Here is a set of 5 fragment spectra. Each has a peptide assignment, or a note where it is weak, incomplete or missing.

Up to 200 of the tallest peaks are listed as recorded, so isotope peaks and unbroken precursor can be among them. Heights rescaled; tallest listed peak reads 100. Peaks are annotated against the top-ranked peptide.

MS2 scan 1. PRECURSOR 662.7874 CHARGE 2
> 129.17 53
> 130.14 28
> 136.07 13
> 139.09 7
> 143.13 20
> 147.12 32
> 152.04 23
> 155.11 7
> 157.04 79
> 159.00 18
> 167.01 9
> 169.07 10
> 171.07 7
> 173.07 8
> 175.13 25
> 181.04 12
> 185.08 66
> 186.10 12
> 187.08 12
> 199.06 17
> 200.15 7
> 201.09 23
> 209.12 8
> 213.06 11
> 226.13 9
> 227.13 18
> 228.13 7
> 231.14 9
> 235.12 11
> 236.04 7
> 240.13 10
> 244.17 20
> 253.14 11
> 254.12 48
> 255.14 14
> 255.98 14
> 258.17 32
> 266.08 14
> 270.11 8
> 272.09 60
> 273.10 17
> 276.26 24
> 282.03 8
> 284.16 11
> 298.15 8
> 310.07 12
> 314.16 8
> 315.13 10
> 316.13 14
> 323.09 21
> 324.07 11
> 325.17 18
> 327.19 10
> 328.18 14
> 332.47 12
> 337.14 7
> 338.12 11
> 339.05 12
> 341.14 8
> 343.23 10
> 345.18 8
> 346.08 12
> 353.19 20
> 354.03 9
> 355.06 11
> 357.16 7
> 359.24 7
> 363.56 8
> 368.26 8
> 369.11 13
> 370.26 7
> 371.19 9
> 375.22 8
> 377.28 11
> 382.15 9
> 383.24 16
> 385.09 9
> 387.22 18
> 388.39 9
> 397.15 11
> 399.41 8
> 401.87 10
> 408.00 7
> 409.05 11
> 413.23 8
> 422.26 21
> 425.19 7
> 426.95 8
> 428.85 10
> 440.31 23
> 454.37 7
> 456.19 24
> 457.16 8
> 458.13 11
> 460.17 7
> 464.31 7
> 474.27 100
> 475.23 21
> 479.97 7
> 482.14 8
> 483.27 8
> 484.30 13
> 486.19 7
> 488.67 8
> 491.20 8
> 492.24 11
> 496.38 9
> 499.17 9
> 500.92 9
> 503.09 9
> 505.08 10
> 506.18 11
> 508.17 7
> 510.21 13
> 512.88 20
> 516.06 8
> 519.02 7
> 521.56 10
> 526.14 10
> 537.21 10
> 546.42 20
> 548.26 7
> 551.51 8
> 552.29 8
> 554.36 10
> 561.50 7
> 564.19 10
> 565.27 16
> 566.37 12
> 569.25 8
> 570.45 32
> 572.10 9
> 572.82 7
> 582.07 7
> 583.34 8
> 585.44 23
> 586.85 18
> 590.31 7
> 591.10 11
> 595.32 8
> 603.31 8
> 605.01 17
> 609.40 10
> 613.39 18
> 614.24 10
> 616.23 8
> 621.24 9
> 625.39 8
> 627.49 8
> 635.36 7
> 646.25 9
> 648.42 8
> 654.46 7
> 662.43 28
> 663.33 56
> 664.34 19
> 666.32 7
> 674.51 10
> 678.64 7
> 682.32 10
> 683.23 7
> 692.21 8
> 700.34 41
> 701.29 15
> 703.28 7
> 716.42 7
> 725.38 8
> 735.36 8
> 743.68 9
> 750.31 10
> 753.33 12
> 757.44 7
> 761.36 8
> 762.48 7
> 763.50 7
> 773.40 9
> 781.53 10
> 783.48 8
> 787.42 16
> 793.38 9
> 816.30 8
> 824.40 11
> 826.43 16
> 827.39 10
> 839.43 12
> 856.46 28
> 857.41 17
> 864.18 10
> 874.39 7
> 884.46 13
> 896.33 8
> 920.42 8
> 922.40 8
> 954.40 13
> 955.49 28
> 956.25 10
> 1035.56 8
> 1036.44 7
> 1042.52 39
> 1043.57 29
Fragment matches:
147.12	y1
377.28	y3
474.27	y4
603.31	y5
700.34	y6
954.40	y8
185.08	b2
272.09	b3
371.19	b4
458.13	b5
129.17	y1-18
258.17	y2-18
359.24	y3-18
856.46	y8-98
955.49	y9-98
1042.52	y10-98
570.45	y11-98^2+
254.12	b3-18
353.19	b4-18
753.33	b8-98
157.04	a2
244.17	a3
343.23	a4
475.23	y4 isotope
701.29	y6 isotope
857.41	y8-98 isotope
1043.57	y10-98 isotope
Proposed peptides:
* SPSVSS[+79.9663]PEPTEK	70%
* SPSVS[+79.9663]SPEPTEK	30%
Localization is not certain.

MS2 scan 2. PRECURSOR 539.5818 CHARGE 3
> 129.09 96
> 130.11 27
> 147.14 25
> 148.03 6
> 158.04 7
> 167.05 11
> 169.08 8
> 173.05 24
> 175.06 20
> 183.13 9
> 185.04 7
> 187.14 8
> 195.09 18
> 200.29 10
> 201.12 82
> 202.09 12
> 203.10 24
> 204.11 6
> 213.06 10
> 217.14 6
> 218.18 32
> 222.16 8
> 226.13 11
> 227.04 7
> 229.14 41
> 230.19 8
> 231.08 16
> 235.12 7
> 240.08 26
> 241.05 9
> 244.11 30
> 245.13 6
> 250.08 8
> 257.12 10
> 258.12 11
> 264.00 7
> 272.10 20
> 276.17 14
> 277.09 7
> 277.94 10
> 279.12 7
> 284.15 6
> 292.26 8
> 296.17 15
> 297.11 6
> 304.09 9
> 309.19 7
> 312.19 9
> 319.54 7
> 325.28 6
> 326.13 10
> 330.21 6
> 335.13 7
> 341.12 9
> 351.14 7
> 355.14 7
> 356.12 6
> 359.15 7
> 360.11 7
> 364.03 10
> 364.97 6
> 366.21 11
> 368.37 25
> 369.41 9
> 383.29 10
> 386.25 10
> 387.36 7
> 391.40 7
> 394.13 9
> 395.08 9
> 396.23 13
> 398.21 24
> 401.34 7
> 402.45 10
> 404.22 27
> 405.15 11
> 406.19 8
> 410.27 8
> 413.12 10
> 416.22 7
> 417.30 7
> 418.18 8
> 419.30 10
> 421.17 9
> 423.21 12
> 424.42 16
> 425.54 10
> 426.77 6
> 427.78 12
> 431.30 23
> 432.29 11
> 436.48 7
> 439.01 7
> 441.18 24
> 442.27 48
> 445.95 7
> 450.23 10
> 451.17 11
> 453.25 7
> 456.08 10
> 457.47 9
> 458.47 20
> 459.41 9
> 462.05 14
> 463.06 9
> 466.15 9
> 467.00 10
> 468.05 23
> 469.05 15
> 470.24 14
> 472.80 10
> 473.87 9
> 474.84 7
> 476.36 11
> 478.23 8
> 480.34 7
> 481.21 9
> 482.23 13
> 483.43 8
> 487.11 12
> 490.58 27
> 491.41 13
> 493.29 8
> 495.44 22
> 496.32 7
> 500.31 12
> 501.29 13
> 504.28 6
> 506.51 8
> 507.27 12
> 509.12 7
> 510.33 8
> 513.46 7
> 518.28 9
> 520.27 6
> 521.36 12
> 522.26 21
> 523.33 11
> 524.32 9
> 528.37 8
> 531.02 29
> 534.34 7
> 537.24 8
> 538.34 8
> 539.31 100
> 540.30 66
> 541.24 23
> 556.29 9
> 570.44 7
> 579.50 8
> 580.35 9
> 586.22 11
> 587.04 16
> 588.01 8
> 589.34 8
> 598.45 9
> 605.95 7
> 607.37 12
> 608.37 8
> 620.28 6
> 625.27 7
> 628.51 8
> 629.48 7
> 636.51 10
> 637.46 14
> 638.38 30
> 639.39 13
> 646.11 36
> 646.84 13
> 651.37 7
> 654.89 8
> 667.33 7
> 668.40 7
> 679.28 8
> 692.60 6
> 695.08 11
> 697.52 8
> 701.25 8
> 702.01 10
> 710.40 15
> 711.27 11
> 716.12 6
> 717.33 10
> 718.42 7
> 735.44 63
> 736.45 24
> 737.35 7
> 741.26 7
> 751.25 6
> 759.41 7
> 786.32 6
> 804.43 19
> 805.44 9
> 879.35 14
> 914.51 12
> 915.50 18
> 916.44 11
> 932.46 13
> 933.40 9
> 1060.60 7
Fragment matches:
147.14	y1
218.18	y2
404.22	y4
638.38	y6
735.44	y7
368.37	y7^2+
695.08	y12^2+
759.41	y13^2+
229.14	b2
607.37	b10^2+
129.09	y1-18
386.25	y4-18
804.43	y8-98
1060.60	y10-98
531.02	y10-98^2+
646.11	y12-98^2+
312.19	b3-18
651.37	b12-98^2+
201.12	a2
441.18	b4-18 or b8-98^2+
639.39	y6 isotope
736.45	y7 isotope
805.44	y8-98 isotope
Proposed peptides:
* VETEKQS[+79.9663]PPHGEAK	98%
Mods: phosphorylation on S7
Calculated mass: 1615.7243 Da
Share of listed intensity explained: 24%
Residues the ladder does not order: T3-S7, P9-H10, G11-E12

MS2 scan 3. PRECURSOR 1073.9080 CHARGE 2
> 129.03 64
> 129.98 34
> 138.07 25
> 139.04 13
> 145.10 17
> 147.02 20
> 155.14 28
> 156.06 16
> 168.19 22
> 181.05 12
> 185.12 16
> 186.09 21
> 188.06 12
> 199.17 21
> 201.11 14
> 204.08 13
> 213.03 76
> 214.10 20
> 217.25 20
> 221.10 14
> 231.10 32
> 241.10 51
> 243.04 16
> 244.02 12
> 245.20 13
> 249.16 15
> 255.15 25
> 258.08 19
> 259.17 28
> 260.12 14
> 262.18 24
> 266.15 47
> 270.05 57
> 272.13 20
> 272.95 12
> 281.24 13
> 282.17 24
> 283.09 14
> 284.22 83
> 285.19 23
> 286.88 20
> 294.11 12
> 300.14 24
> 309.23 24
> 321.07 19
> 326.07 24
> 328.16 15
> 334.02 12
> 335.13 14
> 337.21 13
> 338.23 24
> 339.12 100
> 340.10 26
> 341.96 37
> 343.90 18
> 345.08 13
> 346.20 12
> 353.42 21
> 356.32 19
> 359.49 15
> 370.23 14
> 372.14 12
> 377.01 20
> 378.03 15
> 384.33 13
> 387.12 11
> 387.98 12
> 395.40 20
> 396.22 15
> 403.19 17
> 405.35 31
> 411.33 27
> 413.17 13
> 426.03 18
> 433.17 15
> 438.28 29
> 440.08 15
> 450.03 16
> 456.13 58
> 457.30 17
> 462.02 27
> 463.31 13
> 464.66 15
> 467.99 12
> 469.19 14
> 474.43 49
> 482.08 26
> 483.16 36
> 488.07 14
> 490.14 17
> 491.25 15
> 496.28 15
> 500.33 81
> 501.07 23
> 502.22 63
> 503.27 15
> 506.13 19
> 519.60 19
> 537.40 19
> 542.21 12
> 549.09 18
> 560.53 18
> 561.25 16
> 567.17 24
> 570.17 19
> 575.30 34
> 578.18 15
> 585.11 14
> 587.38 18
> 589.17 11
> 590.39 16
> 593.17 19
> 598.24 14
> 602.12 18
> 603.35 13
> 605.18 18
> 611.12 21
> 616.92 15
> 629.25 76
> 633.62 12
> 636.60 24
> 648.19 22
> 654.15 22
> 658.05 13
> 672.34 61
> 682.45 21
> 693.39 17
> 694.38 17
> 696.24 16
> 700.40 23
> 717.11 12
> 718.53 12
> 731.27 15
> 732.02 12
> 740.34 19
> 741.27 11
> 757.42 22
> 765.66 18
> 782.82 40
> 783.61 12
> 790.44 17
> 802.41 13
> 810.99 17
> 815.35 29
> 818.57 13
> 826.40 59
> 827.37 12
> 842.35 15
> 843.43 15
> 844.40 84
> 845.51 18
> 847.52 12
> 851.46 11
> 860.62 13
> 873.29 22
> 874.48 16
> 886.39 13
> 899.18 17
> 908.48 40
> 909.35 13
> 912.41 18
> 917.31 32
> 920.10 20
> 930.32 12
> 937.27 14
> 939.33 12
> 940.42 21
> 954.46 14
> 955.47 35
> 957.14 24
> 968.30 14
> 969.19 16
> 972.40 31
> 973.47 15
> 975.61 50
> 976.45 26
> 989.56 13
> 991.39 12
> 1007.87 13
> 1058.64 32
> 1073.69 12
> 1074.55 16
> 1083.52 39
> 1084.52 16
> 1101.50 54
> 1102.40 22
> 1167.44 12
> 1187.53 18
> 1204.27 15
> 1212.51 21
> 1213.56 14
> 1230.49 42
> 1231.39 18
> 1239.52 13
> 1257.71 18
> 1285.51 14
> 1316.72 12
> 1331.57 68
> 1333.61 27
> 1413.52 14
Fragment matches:
284.22	y2
413.17	y3
500.33	y4
629.25	y5
757.42	y6
844.40	y7
972.40	y8
1101.50	y9
1230.49	y10
1331.57	y11
917.31	b8
129.03	y1-18
266.15	y2-18
740.34	y6-17
954.46	y8-18
199.17	b2-98
741.27	y6-17 isotope
845.51	y7 isotope
973.47	y8 isotope
1102.40	y9 isotope
1231.39	y10 isotope
Proposed peptides:
* ES[+79.9663]PDGSYTEEQSQESEHK	90%
* ESPDGS[+79.9663]YTEEQSQESEHK	5%
Localization is not certain.
Mods: phosphorylation on S2
Calculated mass: 2145.8012 Da
Share of listed intensity explained: 18%
Residues the ladder does not order: E1-Y7, H17-K18

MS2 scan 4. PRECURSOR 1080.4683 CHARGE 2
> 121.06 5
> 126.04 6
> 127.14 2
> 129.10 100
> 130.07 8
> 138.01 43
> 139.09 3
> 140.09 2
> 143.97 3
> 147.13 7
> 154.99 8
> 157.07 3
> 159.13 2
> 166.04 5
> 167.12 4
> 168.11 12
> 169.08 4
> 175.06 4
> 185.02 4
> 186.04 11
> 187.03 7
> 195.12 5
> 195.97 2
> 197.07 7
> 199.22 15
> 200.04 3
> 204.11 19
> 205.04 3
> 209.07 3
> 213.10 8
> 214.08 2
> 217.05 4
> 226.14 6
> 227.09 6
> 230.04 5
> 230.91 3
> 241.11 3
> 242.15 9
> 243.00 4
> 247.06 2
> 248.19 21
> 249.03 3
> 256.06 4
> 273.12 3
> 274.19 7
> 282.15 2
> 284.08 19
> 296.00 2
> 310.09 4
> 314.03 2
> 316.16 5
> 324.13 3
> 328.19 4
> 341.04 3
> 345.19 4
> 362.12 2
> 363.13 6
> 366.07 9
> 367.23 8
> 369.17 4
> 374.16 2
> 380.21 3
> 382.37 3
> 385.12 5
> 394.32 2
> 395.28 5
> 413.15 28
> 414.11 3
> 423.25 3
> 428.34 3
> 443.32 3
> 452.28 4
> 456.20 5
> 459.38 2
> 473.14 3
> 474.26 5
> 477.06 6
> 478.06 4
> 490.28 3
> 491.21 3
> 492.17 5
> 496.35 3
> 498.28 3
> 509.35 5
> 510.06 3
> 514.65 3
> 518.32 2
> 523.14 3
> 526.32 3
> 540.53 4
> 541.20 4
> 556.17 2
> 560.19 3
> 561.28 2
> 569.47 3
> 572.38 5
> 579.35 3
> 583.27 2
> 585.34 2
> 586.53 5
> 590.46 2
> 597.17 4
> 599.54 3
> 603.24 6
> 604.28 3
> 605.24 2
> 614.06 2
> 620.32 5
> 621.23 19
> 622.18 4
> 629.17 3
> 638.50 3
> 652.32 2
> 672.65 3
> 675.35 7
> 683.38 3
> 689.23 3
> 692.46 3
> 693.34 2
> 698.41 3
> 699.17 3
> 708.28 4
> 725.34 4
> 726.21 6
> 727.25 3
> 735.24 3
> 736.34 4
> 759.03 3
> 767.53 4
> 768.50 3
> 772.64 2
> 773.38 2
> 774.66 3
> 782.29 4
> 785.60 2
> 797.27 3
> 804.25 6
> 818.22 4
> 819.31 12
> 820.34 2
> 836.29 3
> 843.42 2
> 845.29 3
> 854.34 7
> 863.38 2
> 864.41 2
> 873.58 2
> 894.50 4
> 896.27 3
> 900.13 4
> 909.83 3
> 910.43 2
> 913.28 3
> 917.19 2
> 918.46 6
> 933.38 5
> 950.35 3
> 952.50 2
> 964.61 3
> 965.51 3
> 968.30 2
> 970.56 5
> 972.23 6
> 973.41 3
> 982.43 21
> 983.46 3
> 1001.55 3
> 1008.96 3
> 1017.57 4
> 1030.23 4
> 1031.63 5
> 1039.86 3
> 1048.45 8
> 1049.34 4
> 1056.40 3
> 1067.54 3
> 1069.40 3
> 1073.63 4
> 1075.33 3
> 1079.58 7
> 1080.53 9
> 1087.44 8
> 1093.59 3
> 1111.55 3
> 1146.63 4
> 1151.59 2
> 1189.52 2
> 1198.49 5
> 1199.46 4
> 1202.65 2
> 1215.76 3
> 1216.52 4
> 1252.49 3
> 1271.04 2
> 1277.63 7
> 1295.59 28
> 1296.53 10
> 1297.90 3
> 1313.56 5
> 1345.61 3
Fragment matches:
147.13	y1
248.19	y2
363.13	y3
621.23	y5
736.34	y6
1296.53	y10
452.28	b4
509.35	b5
638.50	b6
767.53	b7
864.41	b8
129.10	y1-18
819.31	y7-98
982.43	y8-98
1111.55	y9-98
1198.49	y10-98
1295.59	y11-98
199.22	a2
622.18	y5 isotope
820.34	y7-98 isotope
983.46	y8-98 isotope
1199.46	y10-98 isotope
Proposed peptides:
* LLKPGEEPSEYT[+79.9663]DEEDTK	75%
* LLKPGEEPS[+79.9663]EYTDEEDTK	20%
Localization is not certain.

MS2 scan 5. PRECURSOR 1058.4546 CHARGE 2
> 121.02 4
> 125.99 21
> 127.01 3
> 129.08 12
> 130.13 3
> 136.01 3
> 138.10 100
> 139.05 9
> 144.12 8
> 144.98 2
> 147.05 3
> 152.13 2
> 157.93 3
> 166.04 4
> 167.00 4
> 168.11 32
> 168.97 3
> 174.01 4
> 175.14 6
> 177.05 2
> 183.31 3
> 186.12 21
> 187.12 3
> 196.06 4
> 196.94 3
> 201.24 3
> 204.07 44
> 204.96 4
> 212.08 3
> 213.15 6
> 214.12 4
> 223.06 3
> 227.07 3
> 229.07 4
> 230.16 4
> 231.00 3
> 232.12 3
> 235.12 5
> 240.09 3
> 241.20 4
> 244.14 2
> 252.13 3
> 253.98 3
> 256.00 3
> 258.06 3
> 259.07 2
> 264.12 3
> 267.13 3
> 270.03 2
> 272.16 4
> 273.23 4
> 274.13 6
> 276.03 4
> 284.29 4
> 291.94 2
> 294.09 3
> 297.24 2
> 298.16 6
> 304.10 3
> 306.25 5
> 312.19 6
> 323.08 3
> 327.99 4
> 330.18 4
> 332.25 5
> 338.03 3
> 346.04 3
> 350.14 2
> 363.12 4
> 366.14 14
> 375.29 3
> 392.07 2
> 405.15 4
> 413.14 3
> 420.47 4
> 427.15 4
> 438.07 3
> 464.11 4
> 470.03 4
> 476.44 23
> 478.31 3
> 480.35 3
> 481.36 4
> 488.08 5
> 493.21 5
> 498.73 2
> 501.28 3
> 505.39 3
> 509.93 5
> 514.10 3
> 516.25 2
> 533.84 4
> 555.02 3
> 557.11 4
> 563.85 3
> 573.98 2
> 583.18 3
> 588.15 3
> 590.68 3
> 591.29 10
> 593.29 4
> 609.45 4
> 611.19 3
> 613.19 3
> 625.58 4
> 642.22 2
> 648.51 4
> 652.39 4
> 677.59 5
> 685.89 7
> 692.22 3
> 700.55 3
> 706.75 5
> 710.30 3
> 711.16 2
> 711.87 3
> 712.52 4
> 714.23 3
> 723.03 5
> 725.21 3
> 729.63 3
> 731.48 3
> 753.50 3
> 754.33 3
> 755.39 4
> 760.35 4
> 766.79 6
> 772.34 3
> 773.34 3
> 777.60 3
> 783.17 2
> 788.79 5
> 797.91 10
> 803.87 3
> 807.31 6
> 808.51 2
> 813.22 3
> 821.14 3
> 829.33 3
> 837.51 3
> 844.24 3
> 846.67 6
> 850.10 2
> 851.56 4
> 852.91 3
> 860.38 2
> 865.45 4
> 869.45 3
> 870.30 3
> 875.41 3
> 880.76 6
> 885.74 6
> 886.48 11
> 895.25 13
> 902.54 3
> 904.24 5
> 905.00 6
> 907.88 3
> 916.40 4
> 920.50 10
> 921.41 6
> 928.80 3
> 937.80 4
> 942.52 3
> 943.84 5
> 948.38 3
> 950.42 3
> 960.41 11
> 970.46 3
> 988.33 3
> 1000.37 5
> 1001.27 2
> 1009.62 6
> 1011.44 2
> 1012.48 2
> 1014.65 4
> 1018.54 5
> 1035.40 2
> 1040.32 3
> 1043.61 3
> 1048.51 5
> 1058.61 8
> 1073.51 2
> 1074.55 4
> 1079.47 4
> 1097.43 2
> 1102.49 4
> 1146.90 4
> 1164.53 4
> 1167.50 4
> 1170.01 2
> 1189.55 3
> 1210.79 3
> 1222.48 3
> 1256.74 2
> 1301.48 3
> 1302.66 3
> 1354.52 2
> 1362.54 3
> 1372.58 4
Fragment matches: no ion series assigned
Proposed peptides: unknown

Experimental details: The analysed material came from Mus musculus. For these measurements the instrument was Orbitrap Fusion Lumos. The fragment scans are low resolution (about ±0.5 m/z).